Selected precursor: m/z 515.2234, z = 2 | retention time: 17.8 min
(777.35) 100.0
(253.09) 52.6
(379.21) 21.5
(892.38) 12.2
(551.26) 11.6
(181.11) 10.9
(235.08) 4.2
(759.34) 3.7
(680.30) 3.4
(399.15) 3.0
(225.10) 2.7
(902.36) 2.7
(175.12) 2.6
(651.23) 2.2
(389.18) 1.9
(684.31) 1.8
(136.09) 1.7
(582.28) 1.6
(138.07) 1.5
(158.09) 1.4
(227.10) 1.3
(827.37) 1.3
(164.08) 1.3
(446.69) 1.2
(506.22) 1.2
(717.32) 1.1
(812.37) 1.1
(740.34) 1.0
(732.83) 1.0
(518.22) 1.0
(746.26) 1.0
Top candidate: HDPEGDFGR [0.99]
PTMs: none
Bonds covered: 6 of 8
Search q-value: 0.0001
Protein: Regulatory protein MsrR (msrR, Q931S1)
Observed mass: 1028.432 Da
Peaks accounted for: y1-17 158.09, y1 175.12, a2 225.10, internal PE 227.10, b2-18 235.08, b2 253.09, y3 379.21, y7(2+) 389.18, internal DPEG 399.15, y8(2+) 446.69, precursor-18(2+) 506.22, y5 551.26, b6 651.23, y6 680.30, y7-18 759.34, y7 777.35, y8 892.38

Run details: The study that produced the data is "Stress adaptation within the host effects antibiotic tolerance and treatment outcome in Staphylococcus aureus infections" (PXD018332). Origin (species): Staphylococcus aureus. Insoluble protein fraction digested with trypsin by microwave-assisted digestion (60°C, 30 min), dried, dissolved in 0.1% formic acid; nanoAcquity UPLC coupled to Q Exactive, HCD fragmentation. Conditions of this sample: extract: insoluble protein fraction, trypsin digest. Cleavage enzyme: trypsin. Which instrument? Q Exactive.